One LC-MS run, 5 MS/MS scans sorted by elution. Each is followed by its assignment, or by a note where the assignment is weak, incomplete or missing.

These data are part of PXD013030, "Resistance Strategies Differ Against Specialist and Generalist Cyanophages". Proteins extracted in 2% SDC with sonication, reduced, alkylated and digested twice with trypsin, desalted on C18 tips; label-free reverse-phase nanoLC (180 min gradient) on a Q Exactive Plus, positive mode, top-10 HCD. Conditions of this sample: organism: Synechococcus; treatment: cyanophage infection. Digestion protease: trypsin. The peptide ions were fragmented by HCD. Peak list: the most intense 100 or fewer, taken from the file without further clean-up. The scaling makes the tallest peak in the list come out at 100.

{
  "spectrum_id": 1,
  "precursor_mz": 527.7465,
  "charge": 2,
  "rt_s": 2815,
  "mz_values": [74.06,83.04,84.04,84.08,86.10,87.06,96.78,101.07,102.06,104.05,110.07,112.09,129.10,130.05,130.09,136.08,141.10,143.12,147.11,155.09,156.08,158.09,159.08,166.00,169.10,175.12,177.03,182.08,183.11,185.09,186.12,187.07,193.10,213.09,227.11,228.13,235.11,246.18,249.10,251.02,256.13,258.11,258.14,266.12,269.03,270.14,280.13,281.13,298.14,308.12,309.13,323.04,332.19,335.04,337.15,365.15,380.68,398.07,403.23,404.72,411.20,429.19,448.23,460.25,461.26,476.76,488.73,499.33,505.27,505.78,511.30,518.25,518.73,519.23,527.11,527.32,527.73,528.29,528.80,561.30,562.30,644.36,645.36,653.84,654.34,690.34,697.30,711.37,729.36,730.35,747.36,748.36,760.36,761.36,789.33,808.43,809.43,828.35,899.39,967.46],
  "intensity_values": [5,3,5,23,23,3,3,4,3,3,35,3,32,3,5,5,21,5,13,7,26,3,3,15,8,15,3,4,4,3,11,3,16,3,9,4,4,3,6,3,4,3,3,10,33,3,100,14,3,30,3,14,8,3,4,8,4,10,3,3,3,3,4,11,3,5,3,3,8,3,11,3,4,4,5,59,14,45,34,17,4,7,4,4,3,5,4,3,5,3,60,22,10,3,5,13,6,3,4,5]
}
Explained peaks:
147.11: y1+
332.19: y3+
403.23: y4+
460.25: y5+
561.30: y6+
690.34: y7+
747.36: y8+
308.12: b2+
365.15: b3+
129.10: y1-H2O+
130.09: y1-NH3+
258.14: y2-NH3+
729.36: y8-H2O+
280.13: a2+
337.15: a3+
519.23: p-NH3++
74.06: imm. T
84.04: imm. E-H2O
84.08: imm. K-NH3
101.07: imm. Q
102.06: imm. E
136.08: imm. Y
281.13: a2+ isotope
309.13: b2+ isotope
461.26: y5+ isotope
562.30: y6+ isotope
748.36: y8+ isotope
Sequences that fit: {"[+57.0215]-SYGETGAGQK": "35%"}

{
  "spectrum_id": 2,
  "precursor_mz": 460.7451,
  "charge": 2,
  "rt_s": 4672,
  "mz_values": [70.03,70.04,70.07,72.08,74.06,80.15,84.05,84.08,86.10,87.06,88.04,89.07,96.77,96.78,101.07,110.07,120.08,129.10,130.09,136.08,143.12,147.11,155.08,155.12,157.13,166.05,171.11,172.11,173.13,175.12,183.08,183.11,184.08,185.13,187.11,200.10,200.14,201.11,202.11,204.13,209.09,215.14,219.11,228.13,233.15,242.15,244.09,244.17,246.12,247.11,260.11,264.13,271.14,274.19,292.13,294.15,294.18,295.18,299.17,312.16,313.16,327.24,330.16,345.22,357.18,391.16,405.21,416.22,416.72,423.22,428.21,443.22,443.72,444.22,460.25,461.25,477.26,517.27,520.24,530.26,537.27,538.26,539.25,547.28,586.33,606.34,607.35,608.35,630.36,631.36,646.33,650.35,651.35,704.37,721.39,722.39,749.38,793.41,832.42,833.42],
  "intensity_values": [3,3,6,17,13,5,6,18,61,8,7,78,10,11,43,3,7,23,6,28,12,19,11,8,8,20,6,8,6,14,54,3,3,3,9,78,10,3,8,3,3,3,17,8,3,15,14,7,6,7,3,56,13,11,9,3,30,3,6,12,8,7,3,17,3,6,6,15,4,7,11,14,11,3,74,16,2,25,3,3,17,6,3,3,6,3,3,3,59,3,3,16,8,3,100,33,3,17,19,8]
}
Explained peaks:
147.11: y1+
294.18: y2+
423.22: y3+
537.27: y4+
650.35: y5+
721.39: y6+
200.10: b2+
271.14: b3+
129.10: y1-H2O+
130.09: y1-NH3+
405.21: y3-H2O+
520.24: y4-NH3+
832.42: y7-NH3+
416.22: y7-H2O++
183.08: b2-NH3+
172.11: a2+
299.17: ALN internal
357.18: LNE internal
391.16: NEF internal
428.21: ALNE internal
84.05: imm. E-H2O
84.08: imm. K-NH3
86.10: imm. L/I
87.06: imm. N
101.07: imm. Q
120.08: imm. F
184.08: b2-NH3+ isotope
201.11: b2+ isotope
295.18: y2+ isotope
416.72: y7-H2O++ isotope
651.35: y5+ isotope
722.39: y6+ isotope
833.42: y7-NH3+ isotope
Sequences that fit: {"AQALNEFK": "99%"}

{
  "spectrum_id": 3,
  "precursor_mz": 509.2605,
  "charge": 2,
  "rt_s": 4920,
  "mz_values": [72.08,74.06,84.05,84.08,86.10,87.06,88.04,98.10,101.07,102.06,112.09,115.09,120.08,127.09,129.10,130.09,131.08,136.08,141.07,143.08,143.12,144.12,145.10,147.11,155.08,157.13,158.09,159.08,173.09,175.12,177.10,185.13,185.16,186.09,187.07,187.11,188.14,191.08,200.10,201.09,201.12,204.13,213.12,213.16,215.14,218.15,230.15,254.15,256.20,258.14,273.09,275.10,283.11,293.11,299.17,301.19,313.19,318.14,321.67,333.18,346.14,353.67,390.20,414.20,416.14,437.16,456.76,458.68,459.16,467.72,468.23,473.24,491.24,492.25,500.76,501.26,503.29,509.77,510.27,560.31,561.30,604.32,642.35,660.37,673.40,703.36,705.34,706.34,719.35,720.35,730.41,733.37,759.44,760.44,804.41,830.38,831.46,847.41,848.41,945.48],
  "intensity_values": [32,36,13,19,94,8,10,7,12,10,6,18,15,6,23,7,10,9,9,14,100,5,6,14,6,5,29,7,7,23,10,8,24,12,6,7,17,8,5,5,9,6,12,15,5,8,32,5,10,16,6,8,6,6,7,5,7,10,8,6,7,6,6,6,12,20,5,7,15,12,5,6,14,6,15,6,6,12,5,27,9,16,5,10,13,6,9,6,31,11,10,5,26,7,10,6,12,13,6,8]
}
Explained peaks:
175.12: y1+
491.24: y4+
604.32: y5+
719.35: y6+
847.41: y7+
299.17: b2+
414.20: b3+
158.09: y1-NH3+
830.38: y7-NH3+
143.12: a1+
72.08: imm. V
84.05: imm. Q-NH3
86.10: imm. L/I
88.04: imm. D
101.07: imm. Q
112.09: imm. R-NH3
144.12: a1+ isotope
492.25: y4+ isotope
720.35: y6+ isotope
848.41: y7+ isotope
Sequences that fit: {"[+57.0215]-LQDIGC[+57.0215]VR": "70%"}

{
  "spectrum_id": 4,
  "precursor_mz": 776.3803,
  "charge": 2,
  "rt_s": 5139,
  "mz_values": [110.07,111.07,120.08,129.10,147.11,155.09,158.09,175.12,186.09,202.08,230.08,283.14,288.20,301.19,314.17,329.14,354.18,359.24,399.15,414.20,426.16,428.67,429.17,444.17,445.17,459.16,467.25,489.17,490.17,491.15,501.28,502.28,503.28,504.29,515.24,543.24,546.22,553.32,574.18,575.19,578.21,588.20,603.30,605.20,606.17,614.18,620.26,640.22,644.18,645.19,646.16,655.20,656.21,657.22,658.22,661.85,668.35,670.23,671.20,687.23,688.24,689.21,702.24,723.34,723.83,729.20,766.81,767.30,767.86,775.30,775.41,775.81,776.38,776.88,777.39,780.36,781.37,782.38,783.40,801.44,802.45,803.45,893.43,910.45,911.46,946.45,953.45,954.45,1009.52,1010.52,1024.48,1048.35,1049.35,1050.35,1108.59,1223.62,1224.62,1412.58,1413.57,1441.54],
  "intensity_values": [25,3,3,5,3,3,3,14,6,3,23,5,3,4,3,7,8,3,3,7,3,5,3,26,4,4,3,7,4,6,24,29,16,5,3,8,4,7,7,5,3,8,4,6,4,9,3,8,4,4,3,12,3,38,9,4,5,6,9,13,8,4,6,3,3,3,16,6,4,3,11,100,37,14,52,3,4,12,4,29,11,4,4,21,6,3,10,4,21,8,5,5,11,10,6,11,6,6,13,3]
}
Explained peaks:
175.12: y1+
288.20: y2+
359.24: y3+
553.32: y5+
668.35: y6+
782.38: y7+
910.45: y8+
1009.52: y9+
1108.59: y10+
1223.62: y11+
661.85: y12++
230.08: b2+
329.14: b3+
444.17: b4+
543.24: b5+
158.09: y1-NH3+
893.43: y8-NH3+
603.30: y11-H2O++
426.16: b4-H2O+
202.08: a2+
515.24: a5+
767.86: p-NH3++
776.38: p++
314.17: VDV internal
110.07: imm. H
111.07: imm. H isotope
445.17: b4+ isotope
776.88: p++ isotope
911.46: y8+ isotope
1010.52: y9+ isotope
1224.62: y11+ isotope
Sequences that fit: {"[+57.0215]-GDVDVVQNDGHALR": "65%", "GD[+57.0215]VDVVQNDGHALR": "10%"}
Too few site-determining ions to place the modification firmly.

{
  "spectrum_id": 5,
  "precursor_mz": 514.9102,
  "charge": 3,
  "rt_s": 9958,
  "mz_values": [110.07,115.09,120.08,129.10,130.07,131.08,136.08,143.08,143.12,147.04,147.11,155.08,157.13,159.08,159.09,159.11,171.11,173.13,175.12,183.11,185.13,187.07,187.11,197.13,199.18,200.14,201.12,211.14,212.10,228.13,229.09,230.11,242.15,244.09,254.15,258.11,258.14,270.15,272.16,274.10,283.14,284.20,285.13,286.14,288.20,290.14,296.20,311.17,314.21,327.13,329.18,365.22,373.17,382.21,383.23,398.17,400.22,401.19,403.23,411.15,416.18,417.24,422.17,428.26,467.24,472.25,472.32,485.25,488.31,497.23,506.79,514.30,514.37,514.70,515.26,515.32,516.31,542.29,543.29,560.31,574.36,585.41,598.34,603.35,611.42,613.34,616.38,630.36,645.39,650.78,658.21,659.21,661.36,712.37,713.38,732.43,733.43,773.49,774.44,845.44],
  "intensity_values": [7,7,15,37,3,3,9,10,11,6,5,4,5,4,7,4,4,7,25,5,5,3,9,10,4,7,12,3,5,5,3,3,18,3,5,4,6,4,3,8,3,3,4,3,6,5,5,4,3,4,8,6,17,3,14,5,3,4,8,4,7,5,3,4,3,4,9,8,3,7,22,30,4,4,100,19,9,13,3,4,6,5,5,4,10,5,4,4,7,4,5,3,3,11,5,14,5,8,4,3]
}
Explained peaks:
175.12: y1+
290.14: y2+
403.23: y3+
630.36: y5+
200.14: b2+
658.21: b5+
613.34: y5-NH3+
183.11: b2-NH3+
120.08: imm. F
659.21: b5+ isotope
Sequences that fit: {"AKFEELAANLIDR with an iron(III) ion in place of three protons (+52.911 Da); the site is not settled": "40%"}